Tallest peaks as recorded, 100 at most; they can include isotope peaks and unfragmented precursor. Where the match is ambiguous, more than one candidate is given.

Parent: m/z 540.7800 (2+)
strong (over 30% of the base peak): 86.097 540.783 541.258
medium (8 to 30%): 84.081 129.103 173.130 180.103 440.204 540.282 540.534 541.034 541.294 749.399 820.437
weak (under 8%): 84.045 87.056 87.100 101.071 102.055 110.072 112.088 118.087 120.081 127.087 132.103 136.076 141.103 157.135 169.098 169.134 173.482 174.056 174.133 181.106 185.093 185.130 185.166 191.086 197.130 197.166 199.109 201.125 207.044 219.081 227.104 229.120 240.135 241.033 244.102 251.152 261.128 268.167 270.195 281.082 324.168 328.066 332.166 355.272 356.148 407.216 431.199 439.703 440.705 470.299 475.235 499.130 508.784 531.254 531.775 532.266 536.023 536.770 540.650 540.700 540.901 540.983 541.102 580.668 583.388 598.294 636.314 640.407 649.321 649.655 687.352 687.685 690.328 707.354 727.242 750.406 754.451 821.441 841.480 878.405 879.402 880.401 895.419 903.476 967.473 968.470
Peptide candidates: {"IM(ox)APSRYNI": 0.98}
Modifications: oxidation on M2
Formula: C47H77N13O14S
Monoisotopic mass: 1079.5434 Da
Bond coverage: 4 of 8
Protein match: Glutamate receptor ionotropic, kainate 3 (GRIK3, Q13003)
Residues: 192-200
Measured neutral mass: 1079.545 Da
Stretches of unproven order: P4-N8
Interpreted peaks:
| m/z | ion |
|---|---|
| 86.097 | immonium L/I |
| 87.056 | immonium N |
| 87.100 | immonium L/I 13C |
| 112.088 | immonium R-17 |
| 132.103 | y(1) |
| 136.076 | immonium Y |
| 197.130 | b(2)-64 |
| 229.120 | y(2)-17 |
| 261.128 | b(2) |
| 268.167 | b(3)-64 |
| 332.166 | b(3) |
| 475.235 | b(8)^2 |
| 508.784 | p-64^2 |
| 531.775 | p-18^2 |
| 532.266 | p-17^2 |
| 540.783 | p^2 |
| 749.399 | y(6) |
| 750.406 | y(6) 13C |
| 820.437 | y(7) |
| 821.441 | y(7) 13C |
| 903.476 | y(8)-64 |
| 967.473 | y(8) |
| 968.470 | y(8) 13C |

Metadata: This one is from Homo sapiens. Sample details: run type: fraction series; strain: SK-N-MC expressing HLA-A*02:01; material: cells; health: Ewing sarcoma; treatment: interferon gamma; dose: 100 IU/mL; time: 24 h; extract: HLA class I peptides (bb7.2 immunoprecipitation); fraction: 7. Was there a digestion step? No, the peptides were measured without protease treatment. Mass spectrometer: Orbitrap Fusion. Fragmentation method: HCD.